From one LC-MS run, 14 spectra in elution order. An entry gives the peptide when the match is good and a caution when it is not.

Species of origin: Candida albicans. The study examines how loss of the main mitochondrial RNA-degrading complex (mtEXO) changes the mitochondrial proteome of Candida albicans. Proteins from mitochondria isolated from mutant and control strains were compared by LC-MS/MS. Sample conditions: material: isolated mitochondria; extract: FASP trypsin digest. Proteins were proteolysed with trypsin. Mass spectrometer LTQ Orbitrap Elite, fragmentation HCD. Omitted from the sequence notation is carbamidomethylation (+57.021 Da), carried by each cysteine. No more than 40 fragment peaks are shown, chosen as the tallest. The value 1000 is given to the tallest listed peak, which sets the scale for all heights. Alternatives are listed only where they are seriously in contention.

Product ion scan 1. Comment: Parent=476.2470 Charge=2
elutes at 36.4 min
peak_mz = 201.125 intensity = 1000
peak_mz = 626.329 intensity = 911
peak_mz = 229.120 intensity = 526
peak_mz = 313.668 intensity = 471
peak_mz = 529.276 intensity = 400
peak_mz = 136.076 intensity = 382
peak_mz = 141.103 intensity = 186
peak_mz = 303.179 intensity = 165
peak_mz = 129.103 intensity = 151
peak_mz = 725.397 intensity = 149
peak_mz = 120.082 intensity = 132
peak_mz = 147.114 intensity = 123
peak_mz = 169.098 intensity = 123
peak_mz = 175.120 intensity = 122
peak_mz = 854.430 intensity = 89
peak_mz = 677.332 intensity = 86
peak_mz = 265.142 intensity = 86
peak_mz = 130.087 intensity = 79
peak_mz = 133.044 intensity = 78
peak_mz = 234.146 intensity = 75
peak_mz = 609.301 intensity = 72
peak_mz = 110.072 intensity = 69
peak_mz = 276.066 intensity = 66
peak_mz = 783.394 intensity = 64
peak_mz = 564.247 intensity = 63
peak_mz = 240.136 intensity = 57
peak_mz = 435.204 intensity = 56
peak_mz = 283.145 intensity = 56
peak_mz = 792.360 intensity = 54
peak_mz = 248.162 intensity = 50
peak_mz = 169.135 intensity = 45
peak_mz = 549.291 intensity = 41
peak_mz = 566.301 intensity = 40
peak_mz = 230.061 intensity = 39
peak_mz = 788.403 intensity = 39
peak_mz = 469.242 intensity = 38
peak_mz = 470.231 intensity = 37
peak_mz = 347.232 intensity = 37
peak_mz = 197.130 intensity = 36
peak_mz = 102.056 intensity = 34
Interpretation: PAAYSDLSK, 95%
Fragment ions: 147.114 -> y1; 234.146 -> y2; 347.232 -> y3; 549.291 -> y5; 783.394 -> y7; 854.430 -> y8; 169.098 -> b2; 240.136 -> b3; 129.103 -> y1-H2O; 130.087 -> y1-NH3; 141.103 -> a2; 136.076 -> immonium Y

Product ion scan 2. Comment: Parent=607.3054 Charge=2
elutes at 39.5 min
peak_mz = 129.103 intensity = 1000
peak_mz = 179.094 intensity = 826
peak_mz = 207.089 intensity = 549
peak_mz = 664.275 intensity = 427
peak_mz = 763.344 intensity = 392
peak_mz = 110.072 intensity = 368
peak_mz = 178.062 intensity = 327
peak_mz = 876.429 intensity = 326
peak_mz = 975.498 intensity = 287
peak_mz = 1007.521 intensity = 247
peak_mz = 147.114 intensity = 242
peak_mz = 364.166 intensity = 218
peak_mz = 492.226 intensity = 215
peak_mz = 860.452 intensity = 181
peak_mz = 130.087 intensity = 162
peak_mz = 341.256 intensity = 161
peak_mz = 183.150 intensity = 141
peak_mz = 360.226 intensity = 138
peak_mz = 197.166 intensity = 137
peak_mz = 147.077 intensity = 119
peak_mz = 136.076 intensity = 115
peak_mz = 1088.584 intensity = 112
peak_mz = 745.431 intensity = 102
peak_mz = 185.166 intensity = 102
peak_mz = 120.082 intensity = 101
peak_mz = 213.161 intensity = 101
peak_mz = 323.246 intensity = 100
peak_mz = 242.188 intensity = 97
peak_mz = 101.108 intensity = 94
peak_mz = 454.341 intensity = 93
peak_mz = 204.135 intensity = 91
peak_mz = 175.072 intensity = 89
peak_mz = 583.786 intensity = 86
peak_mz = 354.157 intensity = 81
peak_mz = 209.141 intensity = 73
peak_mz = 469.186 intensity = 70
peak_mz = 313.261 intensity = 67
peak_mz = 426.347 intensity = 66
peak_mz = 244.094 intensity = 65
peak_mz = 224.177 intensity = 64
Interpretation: SSSSSTSLLTDK at M+1, 55%
Fragment ions: 147.114 -> y1; 175.072 -> b2; 129.103 -> y1-H2O; 130.087 -> y1-NH3; 244.094 -> b3-H2O; 147.077 -> a2; 101.108 -> immonium K

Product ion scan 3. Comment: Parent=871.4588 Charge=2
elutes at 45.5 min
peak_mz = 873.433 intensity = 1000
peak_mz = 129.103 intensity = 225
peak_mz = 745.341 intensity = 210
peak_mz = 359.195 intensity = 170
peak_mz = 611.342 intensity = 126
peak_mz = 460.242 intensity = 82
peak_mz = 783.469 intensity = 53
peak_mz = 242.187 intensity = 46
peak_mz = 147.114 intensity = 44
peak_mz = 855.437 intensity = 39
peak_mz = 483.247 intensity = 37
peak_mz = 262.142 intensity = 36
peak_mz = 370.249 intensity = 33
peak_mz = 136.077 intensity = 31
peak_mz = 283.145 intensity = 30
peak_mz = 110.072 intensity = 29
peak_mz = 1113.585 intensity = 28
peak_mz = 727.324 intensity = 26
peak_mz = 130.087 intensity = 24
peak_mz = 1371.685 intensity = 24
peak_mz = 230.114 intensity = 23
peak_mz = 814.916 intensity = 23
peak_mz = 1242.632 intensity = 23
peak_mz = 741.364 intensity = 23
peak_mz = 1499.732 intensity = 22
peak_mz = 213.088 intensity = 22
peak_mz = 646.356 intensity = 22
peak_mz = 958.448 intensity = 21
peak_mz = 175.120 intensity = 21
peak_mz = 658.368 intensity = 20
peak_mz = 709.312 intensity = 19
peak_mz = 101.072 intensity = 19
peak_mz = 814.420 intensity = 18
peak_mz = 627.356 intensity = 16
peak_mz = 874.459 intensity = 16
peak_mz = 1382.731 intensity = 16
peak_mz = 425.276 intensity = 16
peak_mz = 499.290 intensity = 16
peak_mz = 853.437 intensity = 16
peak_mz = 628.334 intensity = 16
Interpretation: LKQEESNEPLLTPDK at M+1, 99%
Fragment ions: 147.114 -> y1; 262.142 -> y2; 359.195 -> y3; 460.242 -> y4; 783.469 -> y7; 1113.585 -> y10; 1242.632 -> y11; 1371.685 -> y12; 1499.732 -> y13; 814.420 -> y14^2+; 242.187 -> b2; 370.249 -> b3; 499.290 -> b4; 628.334 -> b5; 958.448 -> b8; 1382.731 -> b12; 129.103 -> y1-H2O; 130.087 -> y1-NH3; 741.364 -> y13-H2O^2+; 425.276 -> int. PLLT; 101.072 -> immonium Q; 814.916 -> y14^2+ isotope

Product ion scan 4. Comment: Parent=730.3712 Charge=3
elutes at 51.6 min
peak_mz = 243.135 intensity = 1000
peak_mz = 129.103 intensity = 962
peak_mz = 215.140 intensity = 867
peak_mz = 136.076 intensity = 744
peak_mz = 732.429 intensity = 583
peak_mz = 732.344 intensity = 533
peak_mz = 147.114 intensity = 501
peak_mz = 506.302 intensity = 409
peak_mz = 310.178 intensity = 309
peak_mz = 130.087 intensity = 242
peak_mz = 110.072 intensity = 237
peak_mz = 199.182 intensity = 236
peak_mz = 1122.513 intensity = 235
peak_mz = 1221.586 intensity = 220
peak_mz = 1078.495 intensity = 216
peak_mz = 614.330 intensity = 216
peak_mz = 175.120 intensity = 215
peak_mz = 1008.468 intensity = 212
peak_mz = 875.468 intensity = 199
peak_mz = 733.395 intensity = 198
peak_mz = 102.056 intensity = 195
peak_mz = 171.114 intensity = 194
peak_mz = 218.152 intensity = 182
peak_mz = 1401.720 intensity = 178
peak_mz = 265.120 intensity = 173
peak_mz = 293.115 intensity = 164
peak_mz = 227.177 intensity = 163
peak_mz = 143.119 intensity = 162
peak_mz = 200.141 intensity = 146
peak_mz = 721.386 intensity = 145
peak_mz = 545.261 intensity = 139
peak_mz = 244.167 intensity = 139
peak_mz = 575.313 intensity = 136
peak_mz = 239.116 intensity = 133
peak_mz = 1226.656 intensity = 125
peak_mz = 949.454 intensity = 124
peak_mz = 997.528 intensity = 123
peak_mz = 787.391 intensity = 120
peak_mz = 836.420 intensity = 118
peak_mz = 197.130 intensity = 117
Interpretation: LETDAKEPLIEDETKEEAK at M+1, 90%
Fragment ions: 147.114 -> y1; 218.152 -> y2; 949.454 -> y8; 1078.495 -> y9; 1401.720 -> y12; 243.135 -> b2; 787.391 -> b7; 997.528 -> b9; 129.103 -> y1-H2O; 130.087 -> y1-NH3; 200.141 -> y2-H2O; 215.140 -> a2; 102.056 -> immonium E

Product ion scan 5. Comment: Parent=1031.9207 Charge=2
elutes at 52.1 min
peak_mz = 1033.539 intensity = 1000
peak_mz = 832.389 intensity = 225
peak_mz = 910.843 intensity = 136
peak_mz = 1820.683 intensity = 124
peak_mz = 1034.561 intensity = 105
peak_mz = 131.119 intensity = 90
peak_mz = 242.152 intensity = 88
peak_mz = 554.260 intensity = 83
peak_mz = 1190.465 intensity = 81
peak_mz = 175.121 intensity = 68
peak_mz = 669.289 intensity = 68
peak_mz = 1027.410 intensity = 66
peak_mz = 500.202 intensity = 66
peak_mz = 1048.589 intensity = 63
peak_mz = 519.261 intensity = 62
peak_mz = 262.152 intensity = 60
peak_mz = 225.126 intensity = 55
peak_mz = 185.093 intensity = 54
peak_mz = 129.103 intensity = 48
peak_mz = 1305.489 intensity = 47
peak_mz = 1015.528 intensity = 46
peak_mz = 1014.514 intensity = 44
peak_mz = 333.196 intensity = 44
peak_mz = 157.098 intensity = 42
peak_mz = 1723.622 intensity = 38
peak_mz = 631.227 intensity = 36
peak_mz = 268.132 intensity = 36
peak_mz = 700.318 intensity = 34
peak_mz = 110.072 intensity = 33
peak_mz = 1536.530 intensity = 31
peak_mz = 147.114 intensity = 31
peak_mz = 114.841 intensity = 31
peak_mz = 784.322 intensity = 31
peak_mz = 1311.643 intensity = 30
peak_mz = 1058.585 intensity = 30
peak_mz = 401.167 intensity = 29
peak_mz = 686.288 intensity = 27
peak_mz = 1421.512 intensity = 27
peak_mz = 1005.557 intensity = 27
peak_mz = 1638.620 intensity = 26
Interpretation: IQPSTDDDYNEDDYESR at M+1, 99%
Fragment ions: 175.121 -> y1; 262.152 -> y2; 554.260 -> y4; 669.289 -> y5; 784.322 -> y6; 1027.410 -> y8; 1190.465 -> y9; 1305.489 -> y10; 1723.622 -> y14; 1820.683 -> y15; 910.843 -> y15^2+; 242.152 -> b2; 225.126 -> b2-NH3; 401.167 -> int. PSTD; 631.227 -> int. PSTDDD

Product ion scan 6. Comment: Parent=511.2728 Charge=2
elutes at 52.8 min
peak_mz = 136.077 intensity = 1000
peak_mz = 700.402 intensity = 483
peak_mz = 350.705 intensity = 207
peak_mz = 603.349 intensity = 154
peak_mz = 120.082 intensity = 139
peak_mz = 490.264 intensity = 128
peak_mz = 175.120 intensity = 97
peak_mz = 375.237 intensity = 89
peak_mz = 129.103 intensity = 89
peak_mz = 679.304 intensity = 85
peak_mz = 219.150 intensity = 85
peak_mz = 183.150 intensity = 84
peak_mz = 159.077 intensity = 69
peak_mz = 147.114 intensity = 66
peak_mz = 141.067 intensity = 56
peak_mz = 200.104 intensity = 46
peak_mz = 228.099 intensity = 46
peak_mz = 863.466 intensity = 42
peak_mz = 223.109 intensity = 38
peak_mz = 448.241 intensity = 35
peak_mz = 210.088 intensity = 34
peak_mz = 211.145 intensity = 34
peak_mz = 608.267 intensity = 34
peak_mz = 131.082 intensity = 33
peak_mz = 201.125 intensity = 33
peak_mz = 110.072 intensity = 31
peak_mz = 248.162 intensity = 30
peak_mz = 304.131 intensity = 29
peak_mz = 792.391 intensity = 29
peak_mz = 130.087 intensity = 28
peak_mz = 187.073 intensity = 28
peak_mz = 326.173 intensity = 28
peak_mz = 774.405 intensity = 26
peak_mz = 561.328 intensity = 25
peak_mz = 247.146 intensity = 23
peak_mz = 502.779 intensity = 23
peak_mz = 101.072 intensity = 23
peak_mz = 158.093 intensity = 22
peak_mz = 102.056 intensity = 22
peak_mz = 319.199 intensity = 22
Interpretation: no confident match

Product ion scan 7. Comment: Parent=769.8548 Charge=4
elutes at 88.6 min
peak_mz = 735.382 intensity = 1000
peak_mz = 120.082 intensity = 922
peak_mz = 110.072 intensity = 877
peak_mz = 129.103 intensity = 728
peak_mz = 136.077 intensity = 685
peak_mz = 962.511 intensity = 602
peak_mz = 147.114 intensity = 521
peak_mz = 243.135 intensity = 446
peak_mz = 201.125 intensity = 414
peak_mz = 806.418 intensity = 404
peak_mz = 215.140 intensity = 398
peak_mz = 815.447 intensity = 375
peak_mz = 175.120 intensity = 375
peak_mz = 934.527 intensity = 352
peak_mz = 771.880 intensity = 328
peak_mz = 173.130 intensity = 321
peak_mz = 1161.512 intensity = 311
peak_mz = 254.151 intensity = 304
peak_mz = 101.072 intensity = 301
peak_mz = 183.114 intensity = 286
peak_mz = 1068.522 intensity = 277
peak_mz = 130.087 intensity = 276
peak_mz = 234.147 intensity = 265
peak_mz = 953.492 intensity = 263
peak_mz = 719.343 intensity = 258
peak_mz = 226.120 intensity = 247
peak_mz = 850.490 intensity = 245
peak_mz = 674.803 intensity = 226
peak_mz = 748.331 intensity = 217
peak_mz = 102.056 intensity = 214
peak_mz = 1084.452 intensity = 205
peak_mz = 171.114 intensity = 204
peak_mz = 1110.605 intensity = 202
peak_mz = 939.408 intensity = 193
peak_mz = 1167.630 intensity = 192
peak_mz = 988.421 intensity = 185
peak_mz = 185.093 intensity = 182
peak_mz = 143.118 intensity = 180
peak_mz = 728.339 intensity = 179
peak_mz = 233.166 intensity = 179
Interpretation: ISAVEGLTHPYMEAYHDPTDEPVCESK at M+1, 60%
Fragment ions: 147.114 -> y1; 234.147 -> y2; 719.343 -> y6; 1161.512 -> y10; 1084.452 -> y18^2+; 201.125 -> b2; 129.103 -> y1-H2O; 130.087 -> y1-NH3; 183.114 -> b2-H2O; 254.151 -> b3-H2O; 173.130 -> a2; 102.056 -> immonium E; 110.072 -> immonium H; 136.077 -> immonium Y

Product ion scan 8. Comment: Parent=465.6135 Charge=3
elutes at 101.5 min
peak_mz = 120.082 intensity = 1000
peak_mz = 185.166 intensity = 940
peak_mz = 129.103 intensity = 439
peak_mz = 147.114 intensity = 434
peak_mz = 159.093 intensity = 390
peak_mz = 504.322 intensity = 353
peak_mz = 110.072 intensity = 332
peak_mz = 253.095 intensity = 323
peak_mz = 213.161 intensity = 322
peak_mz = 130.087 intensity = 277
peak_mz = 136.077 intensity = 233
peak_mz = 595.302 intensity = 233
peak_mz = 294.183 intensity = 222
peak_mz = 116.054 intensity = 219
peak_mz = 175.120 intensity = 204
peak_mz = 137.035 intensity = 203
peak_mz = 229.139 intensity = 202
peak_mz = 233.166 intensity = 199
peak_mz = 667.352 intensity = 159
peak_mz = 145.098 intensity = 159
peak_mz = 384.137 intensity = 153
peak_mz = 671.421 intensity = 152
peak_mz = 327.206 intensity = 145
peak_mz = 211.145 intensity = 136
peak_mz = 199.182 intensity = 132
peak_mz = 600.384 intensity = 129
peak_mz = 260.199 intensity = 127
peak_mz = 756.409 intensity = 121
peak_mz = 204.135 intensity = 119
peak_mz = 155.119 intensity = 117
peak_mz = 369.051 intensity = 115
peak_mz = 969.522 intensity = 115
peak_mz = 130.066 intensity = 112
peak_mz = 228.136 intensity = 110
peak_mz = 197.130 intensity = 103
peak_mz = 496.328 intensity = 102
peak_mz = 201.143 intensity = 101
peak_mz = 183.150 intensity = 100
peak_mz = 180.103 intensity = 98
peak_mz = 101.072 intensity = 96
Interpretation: VIVINVHDPLFK at M+1, 99%
Fragment ions: 147.114 -> y1; 294.183 -> y2; 204.135 -> y3^2+; 504.322 -> y4; 756.409 -> y6; 969.522 -> y8; 213.161 -> b2; 129.103 -> y1-H2O; 130.087 -> y1-NH3; 185.166 -> a2; 183.150 -> int. PL-CO; 211.145 -> int. PL; 228.136 -> int. IN; 253.095 -> int. HD; 327.206 -> int. VIN; 110.072 -> immonium H; 120.082 -> immonium F

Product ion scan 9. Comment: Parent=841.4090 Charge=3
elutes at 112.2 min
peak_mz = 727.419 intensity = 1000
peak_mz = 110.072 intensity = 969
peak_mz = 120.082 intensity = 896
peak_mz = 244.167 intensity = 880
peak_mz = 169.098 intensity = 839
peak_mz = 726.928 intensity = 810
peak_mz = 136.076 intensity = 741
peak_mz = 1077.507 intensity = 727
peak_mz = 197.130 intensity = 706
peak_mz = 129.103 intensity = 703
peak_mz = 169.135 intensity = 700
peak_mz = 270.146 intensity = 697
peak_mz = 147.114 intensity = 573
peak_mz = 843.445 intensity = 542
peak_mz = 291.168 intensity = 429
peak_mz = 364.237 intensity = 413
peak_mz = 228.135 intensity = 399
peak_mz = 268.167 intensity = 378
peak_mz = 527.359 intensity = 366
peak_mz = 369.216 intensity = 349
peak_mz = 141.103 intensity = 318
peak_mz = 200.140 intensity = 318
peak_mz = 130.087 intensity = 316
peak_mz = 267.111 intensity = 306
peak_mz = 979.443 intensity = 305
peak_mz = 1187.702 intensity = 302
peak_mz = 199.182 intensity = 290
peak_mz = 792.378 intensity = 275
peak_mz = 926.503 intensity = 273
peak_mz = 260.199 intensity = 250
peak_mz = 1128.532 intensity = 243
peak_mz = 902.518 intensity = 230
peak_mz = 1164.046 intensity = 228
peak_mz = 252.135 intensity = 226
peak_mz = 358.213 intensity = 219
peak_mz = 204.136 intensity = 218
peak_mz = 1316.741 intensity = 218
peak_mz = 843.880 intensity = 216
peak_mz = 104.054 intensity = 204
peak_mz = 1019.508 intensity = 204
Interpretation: VPATPVFEGSPGNDINLAEETASGK and a sodium ion in place of a proton (+21.982 Da), position not fixed by the fragments, 40%
Fragment ions: 147.114 -> y1; 204.136 -> y2; 291.168 -> y3; 792.378 -> y8; 1019.508 -> y10; 979.443 -> y19^2+; 1077.507 -> y21^2+; 197.130 -> b2; 268.167 -> b3; 369.216 -> b4; 129.103 -> y1-H2O; 130.087 -> y1-NH3; 169.135 -> a2; 252.135 -> int. PAT-H2O; 270.146 -> int. PAT; 120.082 -> immonium F

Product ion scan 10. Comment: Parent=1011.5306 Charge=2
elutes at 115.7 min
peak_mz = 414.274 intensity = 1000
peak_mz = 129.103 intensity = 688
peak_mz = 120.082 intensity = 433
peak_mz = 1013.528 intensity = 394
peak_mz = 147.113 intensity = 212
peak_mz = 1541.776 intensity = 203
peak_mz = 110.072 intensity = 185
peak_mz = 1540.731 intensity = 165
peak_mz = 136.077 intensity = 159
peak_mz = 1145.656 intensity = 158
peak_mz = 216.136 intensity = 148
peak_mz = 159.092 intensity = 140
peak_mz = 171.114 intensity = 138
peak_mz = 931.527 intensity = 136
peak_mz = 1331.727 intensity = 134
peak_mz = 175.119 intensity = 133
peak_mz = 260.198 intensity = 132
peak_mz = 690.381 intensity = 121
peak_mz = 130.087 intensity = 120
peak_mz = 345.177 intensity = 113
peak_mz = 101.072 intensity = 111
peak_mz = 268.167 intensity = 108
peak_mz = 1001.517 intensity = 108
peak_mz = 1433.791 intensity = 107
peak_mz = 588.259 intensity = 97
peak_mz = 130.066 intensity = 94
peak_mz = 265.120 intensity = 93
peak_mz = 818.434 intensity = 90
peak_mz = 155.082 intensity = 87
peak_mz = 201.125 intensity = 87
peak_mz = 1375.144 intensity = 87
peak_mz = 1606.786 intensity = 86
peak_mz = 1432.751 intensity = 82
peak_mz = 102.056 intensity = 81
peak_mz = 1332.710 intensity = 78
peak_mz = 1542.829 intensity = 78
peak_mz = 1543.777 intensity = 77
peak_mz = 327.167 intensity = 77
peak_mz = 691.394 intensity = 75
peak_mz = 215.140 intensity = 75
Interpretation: SKENETWTIIQFEPGLK at M+2, 99%
Fragment ions: 147.113 -> y1; 260.198 -> y2; 414.274 -> y4; 690.381 -> y6; 818.434 -> y7; 931.527 -> y8; 1145.656 -> y10; 1331.727 -> y11; 216.136 -> b2; 345.177 -> b3; 588.259 -> b5; 1606.786 -> b13; 129.103 -> y1-H2O; 130.087 -> y1-NH3; 327.167 -> b3-H2O; 1001.517 -> p-H2O^2+; 155.082 -> int. PG; 171.114 -> int. GL; 215.140 -> int. TI; 268.167 -> int. PGL; 101.072 -> immonium Q; 102.056 -> immonium E; 120.082 -> immonium F; 159.092 -> immonium W

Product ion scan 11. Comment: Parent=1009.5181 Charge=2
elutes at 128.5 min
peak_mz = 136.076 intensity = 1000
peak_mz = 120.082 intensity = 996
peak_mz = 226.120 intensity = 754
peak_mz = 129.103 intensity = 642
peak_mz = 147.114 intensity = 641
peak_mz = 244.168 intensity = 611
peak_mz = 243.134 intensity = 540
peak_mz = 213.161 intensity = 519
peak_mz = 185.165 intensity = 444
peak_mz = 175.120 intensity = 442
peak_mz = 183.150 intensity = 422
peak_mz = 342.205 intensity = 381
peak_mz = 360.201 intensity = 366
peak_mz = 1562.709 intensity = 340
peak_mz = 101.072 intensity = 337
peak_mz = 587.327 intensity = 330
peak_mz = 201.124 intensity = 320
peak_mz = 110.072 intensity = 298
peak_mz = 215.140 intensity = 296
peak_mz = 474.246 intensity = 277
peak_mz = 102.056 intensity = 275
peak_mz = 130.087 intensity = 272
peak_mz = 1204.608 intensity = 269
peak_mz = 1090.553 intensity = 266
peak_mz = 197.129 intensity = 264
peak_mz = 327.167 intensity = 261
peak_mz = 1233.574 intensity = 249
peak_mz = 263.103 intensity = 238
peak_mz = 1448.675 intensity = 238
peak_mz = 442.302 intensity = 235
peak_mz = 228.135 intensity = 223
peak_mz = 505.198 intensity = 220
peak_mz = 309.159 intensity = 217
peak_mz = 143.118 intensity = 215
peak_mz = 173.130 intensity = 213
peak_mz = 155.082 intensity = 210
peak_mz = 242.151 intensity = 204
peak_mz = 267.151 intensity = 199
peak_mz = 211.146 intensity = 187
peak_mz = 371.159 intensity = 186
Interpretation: VLELNDENFENILNGQR at M+1, 90%
Fragment ions: 175.120 -> y1; 360.201 -> y3; 474.246 -> y4; 587.327 -> y5; 1090.553 -> y9; 1204.608 -> y10; 1448.675 -> y12; 1562.709 -> y13; 213.161 -> b2; 342.205 -> b3; 185.165 -> a2; 101.072 -> immonium Q; 102.056 -> immonium E; 120.082 -> immonium F

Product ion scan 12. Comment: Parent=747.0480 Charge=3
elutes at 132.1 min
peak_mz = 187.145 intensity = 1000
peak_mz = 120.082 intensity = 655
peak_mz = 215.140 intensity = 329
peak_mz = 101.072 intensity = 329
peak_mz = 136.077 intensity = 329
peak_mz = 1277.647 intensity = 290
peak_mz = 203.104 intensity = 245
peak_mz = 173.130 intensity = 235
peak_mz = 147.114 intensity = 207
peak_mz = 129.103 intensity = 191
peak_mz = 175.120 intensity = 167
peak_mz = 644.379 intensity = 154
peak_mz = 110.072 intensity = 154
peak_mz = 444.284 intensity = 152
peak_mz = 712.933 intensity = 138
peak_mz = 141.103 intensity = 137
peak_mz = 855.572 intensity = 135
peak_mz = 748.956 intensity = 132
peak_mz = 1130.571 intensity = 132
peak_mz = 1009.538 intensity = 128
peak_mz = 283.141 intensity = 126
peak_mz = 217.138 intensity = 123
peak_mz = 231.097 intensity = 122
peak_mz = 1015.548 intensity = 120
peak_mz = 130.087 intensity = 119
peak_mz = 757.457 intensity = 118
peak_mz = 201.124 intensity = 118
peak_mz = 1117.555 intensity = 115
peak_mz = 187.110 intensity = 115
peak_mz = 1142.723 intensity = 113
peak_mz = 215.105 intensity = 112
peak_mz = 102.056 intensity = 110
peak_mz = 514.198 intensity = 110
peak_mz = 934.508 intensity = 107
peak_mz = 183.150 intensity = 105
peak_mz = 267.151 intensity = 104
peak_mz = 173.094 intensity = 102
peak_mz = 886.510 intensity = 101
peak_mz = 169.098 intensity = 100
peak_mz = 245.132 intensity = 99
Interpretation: TEQAEDVLETIDAIEHPISK at M+1, 60%
Fragment ions: 147.114 -> y1; 444.284 -> y4; 1009.538 -> y9; 231.097 -> b2; 129.103 -> y1-H2O; 130.087 -> y1-NH3; 203.104 -> a2; 101.072 -> immonium Q; 102.056 -> immonium E; 110.072 -> immonium H

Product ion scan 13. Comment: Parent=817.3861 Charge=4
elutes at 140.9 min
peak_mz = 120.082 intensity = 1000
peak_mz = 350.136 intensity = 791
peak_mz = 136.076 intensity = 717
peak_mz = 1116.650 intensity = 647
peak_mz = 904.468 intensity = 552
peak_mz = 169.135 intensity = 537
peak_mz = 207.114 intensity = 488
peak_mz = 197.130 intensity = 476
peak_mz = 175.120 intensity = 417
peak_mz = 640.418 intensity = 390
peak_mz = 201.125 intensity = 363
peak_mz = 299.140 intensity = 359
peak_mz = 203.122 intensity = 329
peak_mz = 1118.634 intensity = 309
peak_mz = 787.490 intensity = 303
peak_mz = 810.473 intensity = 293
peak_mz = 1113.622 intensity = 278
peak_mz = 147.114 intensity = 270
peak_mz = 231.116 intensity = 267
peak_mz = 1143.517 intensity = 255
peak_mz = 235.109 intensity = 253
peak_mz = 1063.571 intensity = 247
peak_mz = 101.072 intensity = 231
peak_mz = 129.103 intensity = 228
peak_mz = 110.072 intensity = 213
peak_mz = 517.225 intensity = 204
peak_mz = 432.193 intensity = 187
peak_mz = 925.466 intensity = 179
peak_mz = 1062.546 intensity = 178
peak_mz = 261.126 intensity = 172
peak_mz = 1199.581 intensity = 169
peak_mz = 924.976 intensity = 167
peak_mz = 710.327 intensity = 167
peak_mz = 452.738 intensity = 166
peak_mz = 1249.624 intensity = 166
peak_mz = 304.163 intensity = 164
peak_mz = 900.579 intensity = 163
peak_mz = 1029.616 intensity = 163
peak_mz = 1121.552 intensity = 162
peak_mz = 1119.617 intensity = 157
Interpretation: SFDIPVFTAPYVLGNYGHGAVMGCPGHDER at M+3, 60%
Fragment ions: 175.120 -> y1; 304.163 -> y2; 710.327 -> y6; 1143.517 -> y21^2+; 235.109 -> b2; 350.136 -> b3; 207.114 -> a2; 110.072 -> immonium H; 120.082 -> immonium F; 136.076 -> immonium Y

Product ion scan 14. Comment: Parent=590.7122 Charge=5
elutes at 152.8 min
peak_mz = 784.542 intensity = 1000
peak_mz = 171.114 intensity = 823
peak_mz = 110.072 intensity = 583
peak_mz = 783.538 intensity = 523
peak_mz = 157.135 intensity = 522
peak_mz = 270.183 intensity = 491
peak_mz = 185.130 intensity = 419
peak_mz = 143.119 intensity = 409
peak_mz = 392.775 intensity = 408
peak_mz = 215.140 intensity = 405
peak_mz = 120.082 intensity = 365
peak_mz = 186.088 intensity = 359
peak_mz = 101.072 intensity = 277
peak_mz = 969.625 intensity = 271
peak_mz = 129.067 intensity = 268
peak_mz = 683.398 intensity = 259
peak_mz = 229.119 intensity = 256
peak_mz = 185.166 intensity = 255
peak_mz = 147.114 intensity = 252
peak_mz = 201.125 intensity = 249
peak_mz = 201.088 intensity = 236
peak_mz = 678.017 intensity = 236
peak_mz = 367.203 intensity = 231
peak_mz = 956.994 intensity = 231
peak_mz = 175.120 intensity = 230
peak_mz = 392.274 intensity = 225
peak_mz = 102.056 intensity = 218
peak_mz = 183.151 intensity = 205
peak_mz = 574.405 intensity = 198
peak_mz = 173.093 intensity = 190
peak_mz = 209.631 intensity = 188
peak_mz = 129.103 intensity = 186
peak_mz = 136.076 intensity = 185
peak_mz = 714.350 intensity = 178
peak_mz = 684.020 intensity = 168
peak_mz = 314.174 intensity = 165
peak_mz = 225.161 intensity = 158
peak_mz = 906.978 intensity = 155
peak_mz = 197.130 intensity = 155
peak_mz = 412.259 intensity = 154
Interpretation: LAEIVEMIHTASLLHDDVIDLSDSRR at M+1, 90%
Fragment ions: 175.120 -> y1; 209.631 -> y3^2+; 367.203 -> y6^2+; 714.350 -> y12^2+; 956.994 -> y17^2+; 684.020 -> y18^3+; 185.130 -> b2; 314.174 -> b3; 157.135 -> a2; 102.056 -> immonium E; 110.072 -> immonium H